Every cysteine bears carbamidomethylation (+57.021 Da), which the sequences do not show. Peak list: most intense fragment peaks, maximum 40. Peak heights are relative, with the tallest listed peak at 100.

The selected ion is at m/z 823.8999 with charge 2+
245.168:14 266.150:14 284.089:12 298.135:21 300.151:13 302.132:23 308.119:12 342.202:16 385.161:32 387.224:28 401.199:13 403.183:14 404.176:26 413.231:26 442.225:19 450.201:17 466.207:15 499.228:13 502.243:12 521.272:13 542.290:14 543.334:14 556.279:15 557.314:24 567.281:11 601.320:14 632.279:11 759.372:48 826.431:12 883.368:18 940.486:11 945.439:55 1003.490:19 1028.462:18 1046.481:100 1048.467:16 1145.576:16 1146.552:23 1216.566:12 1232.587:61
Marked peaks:
759.372  y(7)
1046.481  y(10) +TAD
1232.587  y(12) +SV
302.132  b(3) +VSD
502.243  b(5) +LS
601.320  b(6) +V
945.439  b(10)
1028.462  y(10)-18
403.183  SDLS internal
Top hit: VSDLSVTADGFSASYK [probable]
Monoisotopic mass: 1645.7835 Da
Backbone bonds with an ion: 6 of 15
Protein match: Procollagen C-endopeptidase enhancer 1 (PCOLCE, Q15113)
Protein positions: 256-271
Organism: Homo sapiens
Observed mass: 1645.785 Da

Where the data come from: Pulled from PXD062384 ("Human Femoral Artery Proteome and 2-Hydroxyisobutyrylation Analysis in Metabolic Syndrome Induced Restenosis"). The sample is from Homo sapiens. Tissue ground in liquid nitrogen, lysed in Triton X-100 buffer with protease inhibitors, acetone precipitated, trypsin digested, reduced and alkylated, desalted on Strata X SPE; Khib peptide enrichment for the modification analysis; timsTOF Pro LC-MS/MS. Protease for the digest: trypsin. The spectra were recorded on timsTOF Pro. Peaks come from MaxQuant's processed lists, in which most multiply charged fragments are given as 1+.